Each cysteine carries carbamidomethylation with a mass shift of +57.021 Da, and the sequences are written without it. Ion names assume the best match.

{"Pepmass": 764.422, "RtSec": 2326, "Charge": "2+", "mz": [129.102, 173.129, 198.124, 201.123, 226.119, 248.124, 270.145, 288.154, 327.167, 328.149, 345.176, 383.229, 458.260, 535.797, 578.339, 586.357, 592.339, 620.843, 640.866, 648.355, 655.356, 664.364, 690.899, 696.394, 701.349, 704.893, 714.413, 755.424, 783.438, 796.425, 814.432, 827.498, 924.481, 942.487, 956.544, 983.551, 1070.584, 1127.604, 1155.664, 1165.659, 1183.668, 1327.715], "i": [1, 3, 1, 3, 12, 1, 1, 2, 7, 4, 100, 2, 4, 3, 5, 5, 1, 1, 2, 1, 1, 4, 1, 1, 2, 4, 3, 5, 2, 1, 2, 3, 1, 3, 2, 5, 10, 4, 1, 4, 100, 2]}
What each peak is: 173.129: a2, 198.124: int PQ-CO, 201.123: b2, 226.119: int PQ, 248.124: y2, 270.145: b3-H2O, 288.154: b3, 327.167: y3-H2O, 328.149: y3-NH3, 345.176: y3, 383.229: b4-H2O, 458.260: b5, 535.797: b10 2+, 586.357: y5, 592.339: b11 2+, 620.843: y11 2+, 640.866: b12 2+, 655.356: y12-H2O 2+, 664.364: y12 2+, 701.349: b7, 704.893: b13 2+, 714.413: y6, 755.424: precursor-H2O 2+, 796.425: b8-H2O, 814.432: b8, 827.498: y7, 924.481: b9-H2O, 942.487: b9, 956.544: y8, 1070.584: b10, 1127.604: y10, 1165.659: b11-H2O, 1183.668: b11, 1327.715: y12
Match: TVSLGNELQKIPQT
How sure: 99%
Next best: none
Monoisotopic mass: 1526.8304 Da; Backbone bonds with an ion: 12 of 13; Neutral mass: 1526.829 Da

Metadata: The sample: run type: standard. Fragmentation | HCD. No biological sample was used; the peptides were synthesised.